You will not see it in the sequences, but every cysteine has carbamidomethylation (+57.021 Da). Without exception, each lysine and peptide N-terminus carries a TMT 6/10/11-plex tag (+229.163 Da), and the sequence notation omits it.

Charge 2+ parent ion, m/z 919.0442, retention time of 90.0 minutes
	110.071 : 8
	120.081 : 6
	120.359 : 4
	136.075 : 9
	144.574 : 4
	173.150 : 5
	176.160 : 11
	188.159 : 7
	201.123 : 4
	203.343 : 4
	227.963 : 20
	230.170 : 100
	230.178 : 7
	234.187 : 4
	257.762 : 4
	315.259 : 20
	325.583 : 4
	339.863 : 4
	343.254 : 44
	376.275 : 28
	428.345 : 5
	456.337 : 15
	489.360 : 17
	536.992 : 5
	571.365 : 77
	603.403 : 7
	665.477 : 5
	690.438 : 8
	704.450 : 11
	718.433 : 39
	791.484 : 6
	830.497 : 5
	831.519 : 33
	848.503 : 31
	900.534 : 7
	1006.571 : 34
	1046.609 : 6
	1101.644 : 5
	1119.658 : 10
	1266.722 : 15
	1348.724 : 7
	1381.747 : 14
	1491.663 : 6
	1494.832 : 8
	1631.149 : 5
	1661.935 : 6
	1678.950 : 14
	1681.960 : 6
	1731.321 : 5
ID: LIDFLSAGSTNLK (secure, 99%)
Mods: only the fixed ones
Theoretical neutral mass: 1836.0762 Da
Matched intensity: 79%
What each peak is: 120.081 (imm. F), 201.123 (internal LS), 230.170 (cleaved tag), 315.259 (a1+), 343.254 (b1+), 376.275 (y1+), 428.345 (a2+), 456.337 (b2+), 489.360 (y2+), 571.365 (b3+), 603.403 (y3+), 690.438 (a4+), 704.450 (y4+), 718.433 (b4+), 791.484 (y5+), 830.497 (y6-H2O+), 831.519 (b5+), 848.503 (y6+), 900.534 (b6-H2O+), 1006.571 (y8+), 1046.609 (b8+), 1101.644 (y9-H2O+), 1119.658 (y9+), 1266.722 (y10+), 1348.724 (b11+), 1381.747 (y11+), 1494.832 (y12+)

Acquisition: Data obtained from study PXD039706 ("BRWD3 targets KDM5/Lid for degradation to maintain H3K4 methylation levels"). Taxon: Drosophila melanogaster. Conditions of this sample: material: embryos; time: 18-24 h after egg laying; extract: anti-HA immunoprecipitation; mixed conditions: BRWD3-HA IP and Oregon-R control IP, 3 replicates each. Enzyme: trypsin. Instrument: Orbitrap Fusion, HCD.